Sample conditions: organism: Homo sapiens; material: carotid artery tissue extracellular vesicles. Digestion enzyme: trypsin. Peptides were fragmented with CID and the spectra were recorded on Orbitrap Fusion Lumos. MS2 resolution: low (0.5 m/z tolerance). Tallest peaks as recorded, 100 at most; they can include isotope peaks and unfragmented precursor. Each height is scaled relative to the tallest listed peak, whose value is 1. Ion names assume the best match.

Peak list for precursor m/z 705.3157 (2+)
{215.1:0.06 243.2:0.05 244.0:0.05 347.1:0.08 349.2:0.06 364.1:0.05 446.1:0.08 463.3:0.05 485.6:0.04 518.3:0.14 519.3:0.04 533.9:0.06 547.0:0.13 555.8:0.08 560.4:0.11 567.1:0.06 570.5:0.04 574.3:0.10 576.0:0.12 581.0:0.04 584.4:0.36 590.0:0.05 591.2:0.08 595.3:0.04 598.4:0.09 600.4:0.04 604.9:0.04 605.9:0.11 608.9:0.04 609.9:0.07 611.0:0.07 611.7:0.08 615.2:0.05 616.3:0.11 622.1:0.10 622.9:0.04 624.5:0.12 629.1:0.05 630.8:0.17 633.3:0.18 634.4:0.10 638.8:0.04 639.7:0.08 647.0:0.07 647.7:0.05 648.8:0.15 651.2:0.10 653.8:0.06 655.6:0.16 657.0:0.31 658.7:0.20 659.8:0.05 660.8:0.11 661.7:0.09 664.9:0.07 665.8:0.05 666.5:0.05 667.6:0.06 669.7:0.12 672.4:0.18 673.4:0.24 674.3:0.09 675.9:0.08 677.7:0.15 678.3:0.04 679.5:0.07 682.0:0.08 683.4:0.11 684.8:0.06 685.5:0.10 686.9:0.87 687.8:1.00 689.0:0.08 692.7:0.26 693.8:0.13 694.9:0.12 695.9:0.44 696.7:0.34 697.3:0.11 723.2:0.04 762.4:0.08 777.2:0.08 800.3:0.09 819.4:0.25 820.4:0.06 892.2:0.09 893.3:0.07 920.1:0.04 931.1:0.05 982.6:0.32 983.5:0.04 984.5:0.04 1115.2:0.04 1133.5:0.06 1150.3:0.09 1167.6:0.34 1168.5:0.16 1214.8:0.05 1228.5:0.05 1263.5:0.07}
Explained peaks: 695.9 (precursor-H2O++), 584.4 (y11++), 1167.6 (y11), 982.6 (y9), 819.4 (y8), 633.3 (y6), 1168.5 (y11 isotope), 648.8 (y12++), 518.3 (y5), 616.3 (y6-NH3), 574.3 (b5-NH3), 892.2 (b8), 1150.3 (b11), 555.8 (y10++), 777.2 (b7), 591.2 (b5), 347.1 (y3), 762.4 (y7), 1263.5 (b12), 820.4 (y8 isotope), 215.1 (a2), 1133.5 (b11-NH3), 519.3 (y5 isotope), 983.5 (y9 isotope)
Matches:
- LEGQM(diox)GEDGNSIK (0.90)
Mods: dioxidation on M5
Chemical formula: C55H92N16O25S
Share of listed intensity explained: 29%
Cleavages seen: 11 of 12
Source protein: Neural cell adhesion molecule 1 (NCAM1, P13591)
Position in protein: 617-629
Taxon: Homo sapiens
Observed mass: 1408.617 Da
Order not shown by the fragments: G9-N10